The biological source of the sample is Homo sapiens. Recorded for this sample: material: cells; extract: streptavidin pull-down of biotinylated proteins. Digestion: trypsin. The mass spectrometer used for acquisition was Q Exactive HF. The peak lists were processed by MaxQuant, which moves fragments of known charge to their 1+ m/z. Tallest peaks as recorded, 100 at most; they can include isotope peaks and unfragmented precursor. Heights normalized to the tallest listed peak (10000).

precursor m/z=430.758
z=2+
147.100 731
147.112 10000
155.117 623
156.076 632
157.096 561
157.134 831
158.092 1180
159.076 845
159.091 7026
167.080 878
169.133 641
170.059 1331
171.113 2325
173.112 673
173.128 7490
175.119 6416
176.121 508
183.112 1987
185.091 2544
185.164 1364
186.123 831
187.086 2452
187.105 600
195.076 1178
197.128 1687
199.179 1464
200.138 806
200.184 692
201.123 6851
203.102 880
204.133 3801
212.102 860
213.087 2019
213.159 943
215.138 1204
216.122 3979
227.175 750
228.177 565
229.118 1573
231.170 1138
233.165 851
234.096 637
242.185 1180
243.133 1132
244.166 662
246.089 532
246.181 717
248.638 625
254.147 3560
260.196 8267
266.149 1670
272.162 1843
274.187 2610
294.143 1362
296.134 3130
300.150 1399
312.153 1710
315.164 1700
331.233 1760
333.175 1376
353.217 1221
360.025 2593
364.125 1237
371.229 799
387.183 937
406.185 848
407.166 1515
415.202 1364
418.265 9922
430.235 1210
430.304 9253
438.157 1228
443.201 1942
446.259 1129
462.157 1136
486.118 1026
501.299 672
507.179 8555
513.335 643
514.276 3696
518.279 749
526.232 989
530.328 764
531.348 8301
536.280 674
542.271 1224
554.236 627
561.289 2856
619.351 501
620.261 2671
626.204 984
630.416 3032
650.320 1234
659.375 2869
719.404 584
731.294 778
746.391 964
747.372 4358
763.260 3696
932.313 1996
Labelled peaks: 147.112: y1+ +K | 260.196: y2+ +L | 331.233: y3+ +A | 418.265: y4+ +S | 531.348: y5+ +L | 630.416: y6+ +V | 242.185: y2-H2O+ | 201.123: y4-NH3++ | 513.335: y5-H2O+ | 213.087: b2-H2O+ | 312.153: b3-H2O+ | 203.102: a2+ | 272.162: int LSA | 371.229: int VLSA
Leading candidate: ETVLSALK
Estimated confidence: very high, 99%
PTMs: none
Molecular formula: C38H69N9O13
Theoretical neutral mass: 859.5015 Da
Observed mass: 859.501 Da
Residues whose order the peaks leave open: E1-T2